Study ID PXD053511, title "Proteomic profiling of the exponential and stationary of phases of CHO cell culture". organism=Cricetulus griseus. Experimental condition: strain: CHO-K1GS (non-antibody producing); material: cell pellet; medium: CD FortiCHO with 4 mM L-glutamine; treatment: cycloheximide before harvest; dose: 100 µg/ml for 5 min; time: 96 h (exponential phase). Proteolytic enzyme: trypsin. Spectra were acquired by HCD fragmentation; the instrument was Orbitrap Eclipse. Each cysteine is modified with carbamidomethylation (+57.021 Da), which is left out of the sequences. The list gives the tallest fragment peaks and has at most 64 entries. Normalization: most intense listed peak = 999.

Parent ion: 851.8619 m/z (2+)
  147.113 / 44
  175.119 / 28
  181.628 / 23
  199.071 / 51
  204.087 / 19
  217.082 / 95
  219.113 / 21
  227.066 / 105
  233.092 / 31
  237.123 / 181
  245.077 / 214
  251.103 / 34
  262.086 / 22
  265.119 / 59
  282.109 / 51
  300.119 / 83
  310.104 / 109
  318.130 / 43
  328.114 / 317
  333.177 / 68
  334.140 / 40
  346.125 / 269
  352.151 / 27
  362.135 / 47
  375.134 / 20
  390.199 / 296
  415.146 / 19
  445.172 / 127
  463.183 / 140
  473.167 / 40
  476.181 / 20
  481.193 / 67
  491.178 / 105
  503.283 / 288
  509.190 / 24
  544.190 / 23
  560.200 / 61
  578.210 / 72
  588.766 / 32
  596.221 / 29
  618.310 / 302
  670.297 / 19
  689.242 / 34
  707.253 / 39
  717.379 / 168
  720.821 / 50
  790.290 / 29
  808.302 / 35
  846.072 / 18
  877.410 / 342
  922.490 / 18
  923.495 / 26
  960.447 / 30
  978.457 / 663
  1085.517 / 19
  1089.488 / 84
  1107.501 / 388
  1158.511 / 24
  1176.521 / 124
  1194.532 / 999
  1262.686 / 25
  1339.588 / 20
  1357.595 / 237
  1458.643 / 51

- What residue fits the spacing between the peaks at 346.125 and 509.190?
  With a residue mass of 163.063, tyrosine (Y) matches the gap of 163.065.

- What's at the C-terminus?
  Lysine (K)

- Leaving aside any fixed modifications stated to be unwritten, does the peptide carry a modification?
  Modifications to report: none.

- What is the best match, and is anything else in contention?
    EDTYSETCVDLGGEK, 99%

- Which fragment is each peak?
  * 147.113 = y_1
* 217.082 = a_2
* 227.066 = b_2-H2O
* 233.092 = internal YS-H2O
* 237.123 = internal TY-CO
* 245.077 = b_2
* 251.103 = internal YS
* 262.086 = internal TC
* 265.119 = internal TY
* 318.130 = a_3
* 328.114 = b_3-H2O
* 333.177 = y_3
* 334.140 = internal TYS-H2O
* 346.125 = b_3
* 352.151 = internal TYS
* 375.134 = internal CVD
* 390.199 = y_4
* 476.181 = internal TCVD
* 481.193 = a_4
* 491.178 = b_4-H2O
* 503.283 = y_5
* 509.190 = b_4
* 578.210 = b_5-H2O
* 588.766 = y_11-H2O++
* 596.221 = b_5
* 618.310 = y_6
* 670.297 = y_12-H2O++
* 707.253 = b_6-H2O
* 717.379 = y_7
* 720.821 = y_13-H2O++
* 808.302 = b_7-H2O
* 877.410 = y_8
* 960.447 = y_9-H2O
* 978.457 = y_9
* 1089.488 = y_10-H2O
* 1107.501 = y_10
* 1176.521 = y_11-H2O
* 1194.532 = y_11
* 1339.588 = y_12-H2O
* 1357.595 = y_12
* 1458.643 = y_13

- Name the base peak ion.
  For m/z 1194.532, the assignment is y_11: the last 11 residues (SETCVDLGGEK), charge 1+.

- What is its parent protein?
  Nuclear pore complex protein Nup133 (Nup133, A0A9J7JJ41), residues 192 to 206; number of other genes with the same peptide: 2.

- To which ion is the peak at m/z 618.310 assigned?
  That peak, m/z 618.310, is y_6: the last 6 residues (DLGGEK), charge 1+.

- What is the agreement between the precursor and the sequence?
  Using the theoretical m/z of 851.8593, one obtains an error of +3.1 ppm.